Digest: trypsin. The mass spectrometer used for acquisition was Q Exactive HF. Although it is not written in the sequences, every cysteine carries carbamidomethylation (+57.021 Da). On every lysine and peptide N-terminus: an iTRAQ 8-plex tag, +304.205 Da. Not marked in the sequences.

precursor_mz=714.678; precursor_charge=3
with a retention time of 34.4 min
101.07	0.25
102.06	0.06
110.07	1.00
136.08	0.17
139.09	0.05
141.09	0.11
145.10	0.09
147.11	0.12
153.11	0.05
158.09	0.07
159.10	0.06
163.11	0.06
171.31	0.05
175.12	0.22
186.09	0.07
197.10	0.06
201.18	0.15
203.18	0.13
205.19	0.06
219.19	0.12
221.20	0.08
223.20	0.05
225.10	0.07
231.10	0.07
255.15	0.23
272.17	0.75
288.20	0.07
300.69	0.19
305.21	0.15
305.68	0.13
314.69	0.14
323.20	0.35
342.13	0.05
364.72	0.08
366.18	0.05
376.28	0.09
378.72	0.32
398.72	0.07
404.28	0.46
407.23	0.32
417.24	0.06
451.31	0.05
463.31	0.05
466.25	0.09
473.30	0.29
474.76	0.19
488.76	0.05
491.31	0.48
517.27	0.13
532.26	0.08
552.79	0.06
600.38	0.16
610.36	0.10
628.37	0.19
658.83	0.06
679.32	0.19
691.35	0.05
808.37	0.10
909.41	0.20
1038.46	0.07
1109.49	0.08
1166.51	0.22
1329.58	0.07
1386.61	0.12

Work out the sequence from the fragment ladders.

Converting the precursor at m/z 714.678 (3+) to neutral mass gives 2141.012 Da.

y series | from C-terminus | start H2O + H+ (19.018):
y1 175.12: +156.10 = R
y2 272.17: +97.05 = P
y4 532.26: +260.09 = a gap consistent with E + M
y5 679.32: +147.06 = F
y6 808.37: +129.05 = E
y7 909.41: +101.04 = T
y8 1038.46: +129.05 = E
y9 1109.49: +71.03 = A
y10 1166.51: +57.02 = G
y11 1329.58: +163.07 = Y
y12 1386.61: +57.03 = G
Subtracting the last y ion from MH+: 755.41 = an open gap

Stepping through the b ions from the N-terminus, beginning from a proton (1.007):
b1 404.28: +403.27 = V with the terminal +304.21
b2 491.31: +87.03 = S
b3 628.37: +137.06 = H

Across the two ladders, b 628.37 to the complement of y 1386.61: 128.05 = Q

Putting the steps together: VSHQGYGAETEF<gap 260.09>PR. This is not a full sequence.

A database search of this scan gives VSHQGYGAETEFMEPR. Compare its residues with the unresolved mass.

260.09: ME, 260.083 by calculation
Its calculated mass is 2141.015 Da, and the precursor gives 2141.012.

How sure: confident
Marked peaks: 101.07 immonium Q, 102.06 immonium E, 110.07 immonium H, 136.08 immonium Y, 158.09 y1-NH3, 175.12 y1, 186.09 internal QG, 197.10 internal SH-CO, 225.10 internal SH, 231.10 internal ET, 255.15 y2-NH3, 272.17 y2, 305.68 b3-H2O^2+, 314.69 b3^2+, 376.28 a1, 378.72 b4^2+, 398.72 b5-NH3^2+, 404.28 b1, 407.23 b5^2+, 463.31 a2, 473.30 b2-H2O, 488.76 b6^2+, 491.31 b2, 517.27 b7^2+, 532.26 y4, 552.79 b8^2+, 600.38 a3, 610.36 b3-H2O, 628.37 b3, 658.83 b10-H2O^2+, 679.32 y5, 808.37 y6, 909.41 y7, 1038.46 y8, 1109.49 y9, 1166.51 y10, 1329.58 y11, 1386.61 y12